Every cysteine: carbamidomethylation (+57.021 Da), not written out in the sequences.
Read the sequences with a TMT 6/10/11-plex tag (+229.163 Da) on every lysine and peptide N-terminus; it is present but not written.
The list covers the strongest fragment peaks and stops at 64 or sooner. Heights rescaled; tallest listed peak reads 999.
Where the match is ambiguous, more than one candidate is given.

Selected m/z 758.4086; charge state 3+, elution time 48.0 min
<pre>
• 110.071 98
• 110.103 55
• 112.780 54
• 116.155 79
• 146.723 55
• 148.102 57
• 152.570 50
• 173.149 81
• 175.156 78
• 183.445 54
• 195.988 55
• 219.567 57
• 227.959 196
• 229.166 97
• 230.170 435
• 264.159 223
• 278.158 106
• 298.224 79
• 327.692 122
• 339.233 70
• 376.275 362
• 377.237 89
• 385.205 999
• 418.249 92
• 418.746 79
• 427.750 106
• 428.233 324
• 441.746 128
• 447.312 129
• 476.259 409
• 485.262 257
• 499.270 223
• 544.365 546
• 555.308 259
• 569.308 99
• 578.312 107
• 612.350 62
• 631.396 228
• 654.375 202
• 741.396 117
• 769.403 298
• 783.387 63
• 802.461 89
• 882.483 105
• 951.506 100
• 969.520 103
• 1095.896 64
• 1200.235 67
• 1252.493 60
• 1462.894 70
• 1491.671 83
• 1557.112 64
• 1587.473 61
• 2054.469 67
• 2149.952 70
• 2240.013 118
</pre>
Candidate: TSHVDLSVSTTNGNSPAK (0.99)
Mass error: -1.1 ppm; Explained intensity: 63%; Bonds covered: 12 of 17; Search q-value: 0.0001; Protein: Zinc finger protein indra (indra, Q8IRH5); Protein positions: 586-603; Taxon: Drosophila melanogaster; Precursor neutral mass: 2272.204 Da; Order taken from the database: T1-S2, V8-S9, T10-N12, G13-N14
Matched peaks:
376.275,y1 +K
447.312,y2 +A
544.365,y3 +P
631.396,y4 +S
802.461,y6 +GN
418.249,b2 +TS
555.308,b3 +H
278.158,b3++
654.375,b4 +V
327.692,b4++
769.403,b5 +D
385.205,b5++
882.483,b6 +L
441.746,b6++
969.520,b7 +S
485.262,b7++
578.312,b9++ +VS
951.506,b7-H2O
476.259,b7-H2O++
569.308,b9-H2O++
110.071,H immonium
230.170,cleaved tag

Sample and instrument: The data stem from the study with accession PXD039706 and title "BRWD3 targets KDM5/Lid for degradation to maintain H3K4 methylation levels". The sample material stems from Drosophila melanogaster. Sample details: material: embryos; time: 18-24 h after egg laying; extract: anti-HA immunoprecipitation; mixed conditions: BRWD3-HA IP and Oregon-R control IP, 3 replicates each. Proteins were proteolysed with trypsin. Tandem mass spectra were obtained on Orbitrap Fusion by means of HCD fragmentation.